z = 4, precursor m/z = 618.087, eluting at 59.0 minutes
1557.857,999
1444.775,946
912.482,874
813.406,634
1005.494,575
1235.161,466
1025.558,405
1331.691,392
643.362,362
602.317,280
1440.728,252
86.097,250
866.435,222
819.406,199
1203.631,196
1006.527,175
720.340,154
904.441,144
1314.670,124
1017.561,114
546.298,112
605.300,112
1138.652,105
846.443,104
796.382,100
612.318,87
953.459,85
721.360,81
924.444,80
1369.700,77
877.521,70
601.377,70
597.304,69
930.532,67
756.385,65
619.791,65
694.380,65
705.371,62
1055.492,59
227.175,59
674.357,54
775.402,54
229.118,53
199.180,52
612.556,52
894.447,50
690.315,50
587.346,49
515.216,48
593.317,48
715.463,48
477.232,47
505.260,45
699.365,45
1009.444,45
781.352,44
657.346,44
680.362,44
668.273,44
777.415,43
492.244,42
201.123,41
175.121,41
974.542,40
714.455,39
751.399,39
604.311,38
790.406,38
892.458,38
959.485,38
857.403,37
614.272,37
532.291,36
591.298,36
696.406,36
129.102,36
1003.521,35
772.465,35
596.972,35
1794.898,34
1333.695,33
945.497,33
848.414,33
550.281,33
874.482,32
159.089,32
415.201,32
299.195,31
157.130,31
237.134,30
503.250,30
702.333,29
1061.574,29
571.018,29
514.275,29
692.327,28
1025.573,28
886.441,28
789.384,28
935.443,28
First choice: KVAPTDSNVLIQGESGTGKELVAR - confident, 99%
Monoisotopic mass: 2468.3235 Da
Bond coverage: 12 of 23
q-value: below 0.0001
Precursor neutral mass: 2468.319 Da
Residues whose order the peaks leave open: K1-S7, G13-E14, G16-T17, G18-K19, L21-A23
Peak assignments: 175.121 -> y1, 587.346 -> y5, 772.465 -> y7, 930.532 -> y9, 1017.561 -> y10, 1203.631 -> y12, 602.317 -> y12++, 1331.691 -> y13, 1444.775 -> y14, 1557.857 -> y15, 699.365 -> b7, 813.406 -> b8, 912.482 -> b9, 1025.558 -> b10, 1138.652 -> b11, 1006.527 -> b20++, 593.317 -> y12-H2O++, 1314.670 -> y13-NH3, 657.346 -> y13-H2O++, 796.382 -> b8-NH3, 790.406 -> b16-NH3++, 1235.161 -> precursor++, 199.180 -> internal LI-CO, 227.175 -> internal LI, 86.097 -> immonium L/I

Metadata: The sample is from Pseudomonas fluorescens. Sample details: material: cells; medium: BHI broth; time: 24 h growth; extract: whole-cell lysate, tryptic digest. The digesting enzyme was trypsin. Measurements were performed with TripleTOF 6600 as the instrument.